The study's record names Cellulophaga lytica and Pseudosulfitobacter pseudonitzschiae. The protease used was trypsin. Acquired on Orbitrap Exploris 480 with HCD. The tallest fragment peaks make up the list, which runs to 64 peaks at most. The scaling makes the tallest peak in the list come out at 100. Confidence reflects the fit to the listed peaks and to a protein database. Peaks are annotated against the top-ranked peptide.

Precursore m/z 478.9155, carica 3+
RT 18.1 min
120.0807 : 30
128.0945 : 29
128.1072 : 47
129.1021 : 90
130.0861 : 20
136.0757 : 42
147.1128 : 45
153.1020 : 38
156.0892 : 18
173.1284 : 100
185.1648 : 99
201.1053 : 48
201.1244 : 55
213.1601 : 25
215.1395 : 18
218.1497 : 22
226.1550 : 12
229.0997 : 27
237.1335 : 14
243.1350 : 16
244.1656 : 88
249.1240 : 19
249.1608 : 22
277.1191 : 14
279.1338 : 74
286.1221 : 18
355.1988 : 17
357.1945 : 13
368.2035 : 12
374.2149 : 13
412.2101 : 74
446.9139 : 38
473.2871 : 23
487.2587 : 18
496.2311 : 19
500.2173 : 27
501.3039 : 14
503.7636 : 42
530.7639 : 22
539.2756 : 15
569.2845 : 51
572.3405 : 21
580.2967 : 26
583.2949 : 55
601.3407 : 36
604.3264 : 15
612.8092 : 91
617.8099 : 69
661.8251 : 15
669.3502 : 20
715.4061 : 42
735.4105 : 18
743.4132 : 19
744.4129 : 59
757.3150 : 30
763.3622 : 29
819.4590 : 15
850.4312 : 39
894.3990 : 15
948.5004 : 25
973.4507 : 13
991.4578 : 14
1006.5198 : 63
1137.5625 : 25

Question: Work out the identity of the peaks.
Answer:
mz,ion
147.1128,y1
244.1656,y2
501.3039,y4
572.3405,y5
735.4105,y6
368.2035,y6(2+)
850.4312,y7
1006.5198,y9
503.7636,y9(2+)
1137.5625,y10
569.2845,y10(2+)
617.8099,y11(2+)
412.2101,y11(3+)
201.1244,b2
129.1021,y1-18
130.0861,y1-17
226.1550,y2-18
355.1988,y3-18
173.1284,a2
286.1221,internal PMG
500.2173,internal PMGVD
136.0757,imm. Y

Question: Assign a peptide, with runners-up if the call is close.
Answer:
  VTPMGVDYAKEPK	99%